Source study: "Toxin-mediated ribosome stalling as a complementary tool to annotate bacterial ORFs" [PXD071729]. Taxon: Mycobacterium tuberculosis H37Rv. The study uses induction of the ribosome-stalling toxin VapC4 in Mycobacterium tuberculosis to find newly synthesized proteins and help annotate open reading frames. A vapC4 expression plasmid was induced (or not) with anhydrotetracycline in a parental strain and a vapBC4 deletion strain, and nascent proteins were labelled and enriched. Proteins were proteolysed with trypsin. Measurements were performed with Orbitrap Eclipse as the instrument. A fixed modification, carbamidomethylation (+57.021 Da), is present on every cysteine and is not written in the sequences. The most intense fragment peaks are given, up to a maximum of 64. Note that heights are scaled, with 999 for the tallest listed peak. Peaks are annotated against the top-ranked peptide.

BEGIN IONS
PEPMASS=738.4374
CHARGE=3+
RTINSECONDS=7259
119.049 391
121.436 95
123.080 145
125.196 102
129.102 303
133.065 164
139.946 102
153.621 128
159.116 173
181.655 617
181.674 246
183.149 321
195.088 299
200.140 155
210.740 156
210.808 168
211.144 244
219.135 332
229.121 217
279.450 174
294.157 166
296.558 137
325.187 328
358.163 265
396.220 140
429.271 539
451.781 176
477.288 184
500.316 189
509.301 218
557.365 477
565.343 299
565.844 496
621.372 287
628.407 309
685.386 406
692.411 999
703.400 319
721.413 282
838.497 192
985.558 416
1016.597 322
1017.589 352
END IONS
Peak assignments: 219.14 = y2, 429.27 = y4, 557.37 = y5, 628.41 = y6, 985.56 = y9, 195.09 = b2, 294.16 = b3, 621.37 = b6, 692.41 = b7, 451.78 = b9^2, 1016.60 = b10, 565.34 = b11^2, 838.50 = y8-H2O, 183.15 = int PI-CO, 200.14 = int AK, 211.14 = int PI, 229.12 = int VE, 325.19 = int PIN, 358.16 = int VEE
Top candidate: GHVTLLAPINLVEEVAKPISL - 0.99
Modifications: none | Mass error: +3.3 ppm | Explained intensity: 53% | Bond coverage: 12 of 20 | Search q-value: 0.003 | Protein match: ATP synthase subunit a (atpB, P9WPV7) | Location: 163-183 | Taxon: Mycobacterium tuberculosis | Neutral mass: 2212.290 Da | Cleavage: one end was not made by the enzyme